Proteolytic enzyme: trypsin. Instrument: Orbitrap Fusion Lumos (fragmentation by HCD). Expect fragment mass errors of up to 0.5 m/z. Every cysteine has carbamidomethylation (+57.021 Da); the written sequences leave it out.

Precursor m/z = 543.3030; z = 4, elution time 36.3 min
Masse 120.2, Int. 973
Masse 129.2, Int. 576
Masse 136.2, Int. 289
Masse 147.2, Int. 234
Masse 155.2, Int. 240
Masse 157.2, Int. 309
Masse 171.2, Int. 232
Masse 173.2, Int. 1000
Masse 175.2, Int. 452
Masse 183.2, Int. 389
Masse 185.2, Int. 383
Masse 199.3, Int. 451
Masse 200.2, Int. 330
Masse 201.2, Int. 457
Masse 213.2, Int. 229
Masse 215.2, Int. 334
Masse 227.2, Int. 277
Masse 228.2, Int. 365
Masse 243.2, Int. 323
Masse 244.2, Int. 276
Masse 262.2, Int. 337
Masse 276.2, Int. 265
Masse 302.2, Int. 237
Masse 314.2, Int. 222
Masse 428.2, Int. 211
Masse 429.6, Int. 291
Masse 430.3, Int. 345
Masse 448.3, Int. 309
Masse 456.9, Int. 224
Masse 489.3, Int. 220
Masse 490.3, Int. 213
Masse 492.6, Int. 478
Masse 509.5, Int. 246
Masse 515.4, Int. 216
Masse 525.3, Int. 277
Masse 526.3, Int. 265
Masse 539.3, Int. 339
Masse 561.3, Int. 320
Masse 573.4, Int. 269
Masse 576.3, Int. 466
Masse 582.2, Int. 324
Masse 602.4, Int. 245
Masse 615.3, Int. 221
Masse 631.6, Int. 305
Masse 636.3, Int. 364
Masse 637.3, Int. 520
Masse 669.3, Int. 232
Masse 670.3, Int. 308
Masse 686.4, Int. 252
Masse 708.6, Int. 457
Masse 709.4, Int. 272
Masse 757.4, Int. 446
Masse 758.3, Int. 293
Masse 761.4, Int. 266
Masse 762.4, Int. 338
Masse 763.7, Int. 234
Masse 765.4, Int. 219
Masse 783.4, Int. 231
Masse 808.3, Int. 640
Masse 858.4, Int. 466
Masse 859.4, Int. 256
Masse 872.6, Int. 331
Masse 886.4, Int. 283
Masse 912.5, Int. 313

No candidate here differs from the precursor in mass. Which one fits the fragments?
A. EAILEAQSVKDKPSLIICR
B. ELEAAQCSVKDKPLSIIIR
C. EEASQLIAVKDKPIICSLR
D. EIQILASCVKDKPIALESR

Answer: A (EAILEAQSVKDKPSLIICR).

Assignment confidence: very strong
Explained peaks: 157.2: y1-18, 173.2: a2, 175.2: y1, 201.2: b2, 314.2: b3, 448.3: y3, 561.3: y4, 582.2: y15^3, 615.3: y10^2, 708.6: y12^2, 761.4: y6, 763.7: y13-18^2, 808.3: y14^2, 858.4: y7, 859.4: y7 M+1, 872.6: y15^2